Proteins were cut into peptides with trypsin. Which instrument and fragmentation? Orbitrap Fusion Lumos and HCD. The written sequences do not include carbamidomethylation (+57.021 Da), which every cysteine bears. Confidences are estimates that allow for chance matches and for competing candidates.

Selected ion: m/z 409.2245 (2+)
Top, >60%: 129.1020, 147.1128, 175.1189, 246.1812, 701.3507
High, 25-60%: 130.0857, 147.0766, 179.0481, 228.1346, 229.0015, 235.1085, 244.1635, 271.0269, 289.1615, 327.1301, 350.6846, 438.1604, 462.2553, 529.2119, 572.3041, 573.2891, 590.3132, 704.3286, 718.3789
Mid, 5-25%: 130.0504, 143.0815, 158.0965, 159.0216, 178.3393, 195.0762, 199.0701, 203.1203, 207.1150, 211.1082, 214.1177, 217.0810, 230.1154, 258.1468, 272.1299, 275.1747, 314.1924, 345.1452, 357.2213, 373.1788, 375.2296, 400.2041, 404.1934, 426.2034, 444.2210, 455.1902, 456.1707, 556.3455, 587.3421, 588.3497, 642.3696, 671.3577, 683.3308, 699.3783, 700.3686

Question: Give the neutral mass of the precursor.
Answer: 816.434 Da, obtained as 2 × (m/z − 1.00728).

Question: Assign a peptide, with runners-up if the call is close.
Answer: VQQSEVK [99%]

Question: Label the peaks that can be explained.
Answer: y1-H2O at 129.1020, y1-NH3 at 130.0857, y1 at 147.1128, internal-SE-H2O at 199.0701, b2-NH3 at 211.1082, internal-SE at 217.0810, b2 at 228.1346, y2 at 246.1812, y6-H2O++ at 350.6846, b4-NH3 at 426.2034, y4 at 462.2553, y5-H2O at 572.3041, y5-NH3 at 573.2891, y5 at 590.3132, y6-H2O at 700.3686, y6-NH3 at 701.3507, y6 at 718.3789

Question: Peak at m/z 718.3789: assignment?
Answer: Peak m/z 718.3789 -> y6: the last 6 residues (QQSEVK), charge 1+.

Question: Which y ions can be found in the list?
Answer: y1, y2, y4, y5 and y6.

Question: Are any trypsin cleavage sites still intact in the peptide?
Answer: No site was missed.

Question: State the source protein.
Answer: Perilipin-2 (Plin2, P43883), residues 417 to 423.